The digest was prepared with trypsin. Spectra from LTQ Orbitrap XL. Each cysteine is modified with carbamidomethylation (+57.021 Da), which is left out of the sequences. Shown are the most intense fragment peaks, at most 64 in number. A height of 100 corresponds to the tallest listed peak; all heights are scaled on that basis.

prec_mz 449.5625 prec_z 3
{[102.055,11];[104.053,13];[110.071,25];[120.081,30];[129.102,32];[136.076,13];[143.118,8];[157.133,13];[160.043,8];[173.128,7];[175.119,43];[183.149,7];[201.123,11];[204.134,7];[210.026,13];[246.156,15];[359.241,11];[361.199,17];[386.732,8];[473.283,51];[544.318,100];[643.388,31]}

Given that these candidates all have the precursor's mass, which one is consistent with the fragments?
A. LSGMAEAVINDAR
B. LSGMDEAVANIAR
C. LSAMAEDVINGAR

B, namely LSGMDEAVANIAR.

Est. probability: 99%
Matched peaks:
y1: 175.12
y2: 246.16
y3: 359.24
y4: 473.28
y5: 544.32
y6: 643.39
b2: 201.12
a2: 173.13
E immonium: 102.06
M immonium: 104.05